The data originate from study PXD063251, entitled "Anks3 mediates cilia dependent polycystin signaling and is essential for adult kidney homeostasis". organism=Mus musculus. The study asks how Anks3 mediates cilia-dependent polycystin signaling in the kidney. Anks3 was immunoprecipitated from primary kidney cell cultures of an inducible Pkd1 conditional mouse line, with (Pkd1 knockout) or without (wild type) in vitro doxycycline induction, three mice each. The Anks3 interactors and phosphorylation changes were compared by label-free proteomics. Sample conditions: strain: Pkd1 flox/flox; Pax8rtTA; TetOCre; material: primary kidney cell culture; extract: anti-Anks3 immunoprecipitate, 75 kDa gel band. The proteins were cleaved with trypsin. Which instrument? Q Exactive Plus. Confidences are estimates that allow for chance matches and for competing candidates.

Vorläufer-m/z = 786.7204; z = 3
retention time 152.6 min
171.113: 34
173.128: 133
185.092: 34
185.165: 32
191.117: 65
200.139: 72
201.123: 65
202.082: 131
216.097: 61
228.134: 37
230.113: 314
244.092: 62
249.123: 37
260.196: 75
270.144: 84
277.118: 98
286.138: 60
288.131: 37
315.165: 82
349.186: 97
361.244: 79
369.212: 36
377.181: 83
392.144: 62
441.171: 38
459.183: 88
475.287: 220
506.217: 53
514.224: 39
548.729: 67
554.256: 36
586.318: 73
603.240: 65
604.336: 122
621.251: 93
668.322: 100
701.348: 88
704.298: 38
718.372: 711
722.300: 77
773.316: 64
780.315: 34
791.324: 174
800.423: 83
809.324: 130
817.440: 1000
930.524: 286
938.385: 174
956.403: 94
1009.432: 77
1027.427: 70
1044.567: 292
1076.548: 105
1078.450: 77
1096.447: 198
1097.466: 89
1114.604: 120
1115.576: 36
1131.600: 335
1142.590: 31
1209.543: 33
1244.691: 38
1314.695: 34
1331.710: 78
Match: TGAFEDTSFASLSNLVNENTLK, probability 99%
Chemical formula: C102H160N26O38; Theoretical neutral mass: 2357.1387 Da; Precursor error: +0.3 ppm; Matched intensity: 83%; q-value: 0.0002; Protein: ATP-dependent RNA helicase DDX18 (Ddx18, Q8K363); Protein's organism: Mus musculus; Precursor neutral mass: 2357.139 Da; Residues whose order the peaks leave open: T1-A3, L21-K22
Fragment matches: 817.440 y7 | 718.372 y6 | 1131.600 y10 | 230.113 b3 | 1044.567 y9 | 930.524 y8 | 475.287 y4 | 1096.447 b11-H2O | 938.385 b9-H2O | 791.324 b8-H2O | 173.128 internal SL-CO | 202.082 internal SN | 809.324 b8 | 604.336 y5 | 277.118 internal FE | 349.186 a4 | 956.403 b9 | 621.251 b6 | 701.348 y6-NH3 | 459.183 internal NENT | 377.181 b4 | 800.423 y7-NH3 | 315.165 internal LSN | 361.244 y3 | 1331.710 y12 | 1009.432 b10-H2O | 722.300 b7 | 260.196 y2 | 586.318 y5-H2O | 200.139 internal NL-CO | 1027.427 b10 | 603.240 b6-H2O | 201.123 internal SL | 244.092 internal NE | 392.144 internal FED | 216.097 internal NT | 506.217 b5 | 1244.691 y11 | 228.134 internal NL | 249.123 internal FE-CO | 1314.695 y12-NH3 | 1209.543 b12-H2O